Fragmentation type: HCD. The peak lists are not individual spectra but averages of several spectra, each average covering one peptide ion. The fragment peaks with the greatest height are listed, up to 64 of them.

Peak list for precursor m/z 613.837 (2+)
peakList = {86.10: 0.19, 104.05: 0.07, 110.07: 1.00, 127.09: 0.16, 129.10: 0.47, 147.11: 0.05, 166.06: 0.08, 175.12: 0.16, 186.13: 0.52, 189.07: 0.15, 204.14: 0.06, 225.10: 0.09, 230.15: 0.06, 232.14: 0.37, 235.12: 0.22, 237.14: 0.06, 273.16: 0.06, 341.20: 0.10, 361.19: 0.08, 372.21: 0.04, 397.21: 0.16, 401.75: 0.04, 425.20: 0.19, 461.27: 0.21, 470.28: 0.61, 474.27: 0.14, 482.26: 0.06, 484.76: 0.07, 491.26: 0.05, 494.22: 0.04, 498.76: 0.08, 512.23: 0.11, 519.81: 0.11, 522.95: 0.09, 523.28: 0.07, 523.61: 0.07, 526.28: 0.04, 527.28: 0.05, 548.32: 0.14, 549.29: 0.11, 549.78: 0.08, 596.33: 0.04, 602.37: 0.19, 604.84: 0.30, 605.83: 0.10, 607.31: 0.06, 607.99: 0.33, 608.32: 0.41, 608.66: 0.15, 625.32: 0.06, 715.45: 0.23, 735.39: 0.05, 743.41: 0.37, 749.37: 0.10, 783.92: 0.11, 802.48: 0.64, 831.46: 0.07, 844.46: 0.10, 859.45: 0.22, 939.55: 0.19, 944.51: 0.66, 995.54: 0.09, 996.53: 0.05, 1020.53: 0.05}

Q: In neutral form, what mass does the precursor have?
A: Multiplying (m/z − 1.00728) by 2 gives a neutral mass of 1225.659 Da.

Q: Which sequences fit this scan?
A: MGVHSLKIEGR
Match confidence: very strong

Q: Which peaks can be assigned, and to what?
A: 175.12 y1+ | 232.14 y2+ | 361.19 y3+ | 474.27 y4+ | 602.37 y5+ | 715.45 y6+ | 802.48 y7+ | 401.75 y7++ | 939.55 y8+ | 470.28 y8++ | 519.81 y9++ | 548.32 y10++ | 189.07 b2+ | 425.20 b4+ | 512.23 b5+ | 625.32 b6+ | 995.54 b9+ | 461.27 y8-H2O++ | 494.22 b5-H2O+ | 607.31 b6-H2O+ | 397.21 a4+ | 604.84 precursor-H2O++ | 225.10 internal-HS | 237.14 internal-VH | 86.10 Imm-L/I | 104.05 Imm-M | 110.07 Imm-H | 996.53 b9+ 13C

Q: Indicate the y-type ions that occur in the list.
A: y1, y2, y3, y4, y5, y6, y7, y8, y9 and y10.

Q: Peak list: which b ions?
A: b2, b4, b5, b6 and b9.

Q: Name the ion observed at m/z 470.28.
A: The m/z 470.28 peak is y8++, meaning the last 8 residues (HSLKIEGR), charge 2+.

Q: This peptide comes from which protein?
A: tRNA hydroxylation protein P (trhP, P76403), residues 281 to 291.